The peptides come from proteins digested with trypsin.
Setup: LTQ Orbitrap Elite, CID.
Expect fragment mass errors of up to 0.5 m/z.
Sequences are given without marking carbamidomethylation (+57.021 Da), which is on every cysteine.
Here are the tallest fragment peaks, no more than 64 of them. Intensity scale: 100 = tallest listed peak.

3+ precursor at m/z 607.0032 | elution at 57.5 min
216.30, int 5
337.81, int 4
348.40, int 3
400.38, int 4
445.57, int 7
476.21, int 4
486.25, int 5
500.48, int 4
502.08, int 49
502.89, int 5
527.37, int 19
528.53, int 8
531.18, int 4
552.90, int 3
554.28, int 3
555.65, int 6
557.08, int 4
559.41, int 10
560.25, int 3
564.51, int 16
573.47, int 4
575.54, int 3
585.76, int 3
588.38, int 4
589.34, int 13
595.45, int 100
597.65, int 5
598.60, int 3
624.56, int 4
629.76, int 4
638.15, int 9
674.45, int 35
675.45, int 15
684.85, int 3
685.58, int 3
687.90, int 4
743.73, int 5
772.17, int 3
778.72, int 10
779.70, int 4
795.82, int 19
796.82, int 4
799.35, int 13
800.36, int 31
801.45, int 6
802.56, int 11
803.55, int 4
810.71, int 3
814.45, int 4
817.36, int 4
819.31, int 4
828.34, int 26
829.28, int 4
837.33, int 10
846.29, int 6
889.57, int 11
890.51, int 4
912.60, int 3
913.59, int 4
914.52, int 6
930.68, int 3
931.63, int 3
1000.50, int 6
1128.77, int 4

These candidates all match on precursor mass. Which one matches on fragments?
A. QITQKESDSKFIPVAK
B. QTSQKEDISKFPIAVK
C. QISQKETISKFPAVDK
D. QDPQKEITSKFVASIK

Option B: QTSQKEDISKFPIAVK.

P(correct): 99%
Labelled peaks: y9++ at 502.08; y5 at 527.37; y5 13C at 528.53; y10++ at 559.41; b10-H2O++ or y15+++ at 564.51; b11-H2O++ or b11-NH3++ at 638.15; y6 at 674.45; y6 13C at 675.45; y12++ at 687.90; b14-H2O++ at 778.72; y14++ at 795.82; b7-H2O at 799.35; b7-NH3 at 800.36; b7-NH3 13C at 801.45; y7 at 802.56; y7 13C at 803.55; b7 at 817.36; b15-H2O++ or b15-NH3++ at 828.34; y8 at 889.57; y8 13C at 890.51; b9-NH3 at 1000.50